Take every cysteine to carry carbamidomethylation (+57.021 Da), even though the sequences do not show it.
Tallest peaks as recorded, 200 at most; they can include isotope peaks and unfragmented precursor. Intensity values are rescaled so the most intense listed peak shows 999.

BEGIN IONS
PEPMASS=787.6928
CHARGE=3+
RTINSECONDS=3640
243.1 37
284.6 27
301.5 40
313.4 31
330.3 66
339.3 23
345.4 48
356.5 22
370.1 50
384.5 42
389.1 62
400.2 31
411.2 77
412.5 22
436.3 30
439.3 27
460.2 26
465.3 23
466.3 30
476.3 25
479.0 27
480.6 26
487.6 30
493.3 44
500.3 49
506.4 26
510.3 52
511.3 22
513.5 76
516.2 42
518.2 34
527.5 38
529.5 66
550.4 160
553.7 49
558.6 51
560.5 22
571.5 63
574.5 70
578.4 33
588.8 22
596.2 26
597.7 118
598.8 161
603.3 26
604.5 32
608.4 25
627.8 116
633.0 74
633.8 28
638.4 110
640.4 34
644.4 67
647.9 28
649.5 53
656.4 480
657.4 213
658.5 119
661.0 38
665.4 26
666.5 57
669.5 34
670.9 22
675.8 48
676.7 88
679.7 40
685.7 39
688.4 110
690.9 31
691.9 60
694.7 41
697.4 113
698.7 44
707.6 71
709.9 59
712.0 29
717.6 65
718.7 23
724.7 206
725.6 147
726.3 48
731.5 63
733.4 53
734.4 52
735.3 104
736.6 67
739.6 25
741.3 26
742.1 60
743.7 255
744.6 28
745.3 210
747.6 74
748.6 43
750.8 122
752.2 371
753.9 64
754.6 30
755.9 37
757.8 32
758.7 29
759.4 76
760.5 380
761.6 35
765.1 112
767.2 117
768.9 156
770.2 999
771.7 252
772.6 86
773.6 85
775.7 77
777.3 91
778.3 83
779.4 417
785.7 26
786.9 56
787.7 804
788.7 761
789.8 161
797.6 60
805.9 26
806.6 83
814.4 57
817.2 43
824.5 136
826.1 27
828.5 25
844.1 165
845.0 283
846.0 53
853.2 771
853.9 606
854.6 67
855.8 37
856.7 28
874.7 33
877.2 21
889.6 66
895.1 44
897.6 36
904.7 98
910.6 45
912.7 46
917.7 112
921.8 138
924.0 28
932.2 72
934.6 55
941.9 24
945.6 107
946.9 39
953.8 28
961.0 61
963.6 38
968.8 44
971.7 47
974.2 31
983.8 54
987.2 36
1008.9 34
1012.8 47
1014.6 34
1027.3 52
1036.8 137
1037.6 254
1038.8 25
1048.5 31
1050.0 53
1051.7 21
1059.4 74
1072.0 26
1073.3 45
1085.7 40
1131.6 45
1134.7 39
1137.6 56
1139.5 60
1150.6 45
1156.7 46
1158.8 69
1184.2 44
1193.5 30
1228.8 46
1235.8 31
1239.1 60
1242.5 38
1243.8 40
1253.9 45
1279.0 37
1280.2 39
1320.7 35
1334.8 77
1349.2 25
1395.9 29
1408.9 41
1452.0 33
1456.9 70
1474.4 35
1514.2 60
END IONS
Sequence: VQSNVQPASDDSSNFSFNFGGR as its M+1 isotope (high, 90%)
PTMs: none | Theoretical neutral mass: 2359.0465 Da | Precursor neutral mass: 2360.057 Da (M+1 peak)
Ion assignments: y4 at 436.3; y5 at 550.4; b6-18 at 638.4; b6 at 656.4; b6 isotope at 657.4; y6 at 697.4; b7-18 at 735.3; y14^2 at 768.9; b8 at 824.5; y16-18^2 at 844.1; y16^2 at 853.2; b19^2 at 1036.8

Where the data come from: Enzyme: trypsin. The mass spectrometer was LTQ Orbitrap Elite. Expect fragment mass errors of up to 0.5 m/z.